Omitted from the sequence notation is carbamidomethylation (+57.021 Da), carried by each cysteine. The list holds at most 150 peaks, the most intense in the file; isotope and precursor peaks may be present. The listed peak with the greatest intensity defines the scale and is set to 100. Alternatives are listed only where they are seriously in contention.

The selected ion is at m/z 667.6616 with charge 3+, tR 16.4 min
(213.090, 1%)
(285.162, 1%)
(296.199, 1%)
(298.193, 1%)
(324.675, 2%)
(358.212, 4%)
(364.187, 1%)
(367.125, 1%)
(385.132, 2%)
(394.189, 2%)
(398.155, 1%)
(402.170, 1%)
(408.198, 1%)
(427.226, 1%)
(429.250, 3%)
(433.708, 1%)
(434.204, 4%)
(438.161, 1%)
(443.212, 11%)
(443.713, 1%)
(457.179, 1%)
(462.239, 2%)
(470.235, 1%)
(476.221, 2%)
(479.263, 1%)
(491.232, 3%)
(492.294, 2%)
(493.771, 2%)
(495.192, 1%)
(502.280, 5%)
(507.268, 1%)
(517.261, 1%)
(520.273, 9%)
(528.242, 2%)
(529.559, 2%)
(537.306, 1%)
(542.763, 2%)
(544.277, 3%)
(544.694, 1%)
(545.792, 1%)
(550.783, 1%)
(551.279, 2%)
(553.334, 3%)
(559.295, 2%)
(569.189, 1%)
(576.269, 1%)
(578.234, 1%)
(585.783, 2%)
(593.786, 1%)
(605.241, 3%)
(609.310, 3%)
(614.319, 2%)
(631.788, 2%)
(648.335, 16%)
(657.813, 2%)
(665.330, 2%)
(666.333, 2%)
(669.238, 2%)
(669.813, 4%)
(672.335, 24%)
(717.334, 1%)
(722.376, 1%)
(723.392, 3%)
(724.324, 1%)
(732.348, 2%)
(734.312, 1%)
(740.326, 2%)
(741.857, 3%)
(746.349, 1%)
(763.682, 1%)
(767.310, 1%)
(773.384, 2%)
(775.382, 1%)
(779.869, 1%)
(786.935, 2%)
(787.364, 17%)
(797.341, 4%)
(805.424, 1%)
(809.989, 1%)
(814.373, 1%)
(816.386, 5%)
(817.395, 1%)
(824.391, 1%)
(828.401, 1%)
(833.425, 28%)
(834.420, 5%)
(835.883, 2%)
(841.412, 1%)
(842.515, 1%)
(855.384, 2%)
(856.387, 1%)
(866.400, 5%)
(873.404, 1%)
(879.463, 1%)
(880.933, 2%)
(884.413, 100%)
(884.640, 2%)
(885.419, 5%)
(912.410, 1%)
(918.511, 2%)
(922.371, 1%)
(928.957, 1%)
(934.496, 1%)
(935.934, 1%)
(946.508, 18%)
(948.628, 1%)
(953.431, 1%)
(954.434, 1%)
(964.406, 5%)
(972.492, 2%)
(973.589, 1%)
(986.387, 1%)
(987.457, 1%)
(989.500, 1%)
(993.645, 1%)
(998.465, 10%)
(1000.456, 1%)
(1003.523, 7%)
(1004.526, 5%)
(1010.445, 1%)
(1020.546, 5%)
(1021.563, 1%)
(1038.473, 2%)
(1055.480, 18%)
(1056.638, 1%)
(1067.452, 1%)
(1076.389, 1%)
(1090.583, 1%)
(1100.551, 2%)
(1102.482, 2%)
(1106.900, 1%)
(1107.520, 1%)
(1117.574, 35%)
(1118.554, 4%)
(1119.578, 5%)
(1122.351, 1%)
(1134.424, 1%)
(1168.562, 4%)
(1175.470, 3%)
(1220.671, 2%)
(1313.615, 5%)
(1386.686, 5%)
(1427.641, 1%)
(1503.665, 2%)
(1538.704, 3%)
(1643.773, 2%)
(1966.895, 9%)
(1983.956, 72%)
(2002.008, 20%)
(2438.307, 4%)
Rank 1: KDYLQGQIGNPDGADAPNK
ID confidence: secure
Alternatives: none close
Calculated mass: 1999.9599 Da; Precursor mass error: +1.5 ppm; Explained intensity: 54%; Observed mass: 1999.963 Da; Residues whose order the peaks leave open: K1-L4, G6-Q7, P17-K19
Peaks accounted for: 213.090 internal PD; 324.675 b_5^2+; 358.212 y_3; 394.189 y_8^2+; 429.250 y_4; 433.708 y_9-H2O^2+; 434.204 y_9-NH3^2+; 462.239 internal YLQG; 520.273 b_4; 528.242 y_11^2+; 544.277 y_5; 550.783 b_10-NH3^2+; 559.295 b_10^2+; 576.269 y_12-NH3^2+; 648.335 b_5; 665.330 b_12^2+; 672.335 y_7; 732.348 y_15-H2O^2+; 787.364 y_8; 805.424 a_7; 816.386 b_7-NH3; 817.395 b_7-NH3 M+1; 833.425 b_7; 866.400 y_9-H2O; 884.413 y_9; 885.419 y_9 M+1; 918.511 a_8; 946.508 b_8; 998.465 y_10; 1003.523 b_9; 1004.526 b_9 M+1; 1038.473 y_11-NH3; 1055.480 y_11; 1100.551 b_10-NH3; 1117.574 b_10; 1168.562 y_12; 1386.686 b_13; 1643.773 b_16

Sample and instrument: Sample species: Phytophthora nicotianae. Sample conditions: material: zoospore flagella membrane fraction; time: zoospore stage; medium: V8 liquid medium, then 2% water agar for 7 days, zoospores released in water; extract: membrane-enriched (Mem-PER), SDS-PAGE gel band in-gel tryptic digest. The protease used was trypsin. What were the spectra measured on? timsTOF Pro.